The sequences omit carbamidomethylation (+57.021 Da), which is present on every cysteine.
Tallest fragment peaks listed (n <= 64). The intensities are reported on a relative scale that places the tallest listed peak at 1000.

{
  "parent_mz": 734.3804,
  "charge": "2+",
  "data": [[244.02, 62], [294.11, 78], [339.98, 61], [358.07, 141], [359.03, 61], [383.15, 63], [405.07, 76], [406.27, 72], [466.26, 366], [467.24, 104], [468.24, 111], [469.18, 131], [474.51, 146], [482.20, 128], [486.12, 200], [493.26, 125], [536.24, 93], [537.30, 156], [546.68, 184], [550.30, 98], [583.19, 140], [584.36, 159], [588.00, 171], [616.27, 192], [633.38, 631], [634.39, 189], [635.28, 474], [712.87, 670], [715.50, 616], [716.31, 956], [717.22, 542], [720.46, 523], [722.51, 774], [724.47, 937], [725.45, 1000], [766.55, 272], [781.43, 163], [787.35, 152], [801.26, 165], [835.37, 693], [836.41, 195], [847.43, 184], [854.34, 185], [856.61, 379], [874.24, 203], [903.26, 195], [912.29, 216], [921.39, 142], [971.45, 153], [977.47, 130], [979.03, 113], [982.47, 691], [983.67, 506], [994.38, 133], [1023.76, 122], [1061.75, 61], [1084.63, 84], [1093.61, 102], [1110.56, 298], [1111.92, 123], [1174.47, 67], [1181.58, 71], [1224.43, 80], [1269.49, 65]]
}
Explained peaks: 294.11 -> y2; 536.24 -> y4; 633.38 -> y5; 720.46 -> y6; 982.47 -> y8; 1110.56 -> y9; 1181.58 -> y10; 358.07 -> b4; 486.12 -> b5; 1174.47 -> b11; 468.24 -> b5-H2O; 469.18 -> b5-NH3; 616.27 -> b6-NH3; 1269.49 -> b12-H2O; 835.37 -> y7 or b8; 725.45 -> parent-H2O^2; 634.39 -> y5 isotope; 983.67 -> y8 isotope
Putative IDs:
1. ATNAQFDSPEILR[Label:13C(6)] (confidence 0.99)
Elemental formula: C57[13C]6H100N18O22; Monoisotopic mass: 1466.7461 Da; Precursor error: +0.1 ppm; Share of listed intensity explained: 35%; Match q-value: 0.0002; Organism: Homo sapiens; Observed mass: 1466.746 Da

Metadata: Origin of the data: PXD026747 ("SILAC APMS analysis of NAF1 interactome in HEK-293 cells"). The sample was sourced from Homo sapiens. The proteins had been digested by trypsin. The experiment used LTQ Orbitrap Elite as its mass spectrometer. Fragment m/z values are accurate only to about 0.5.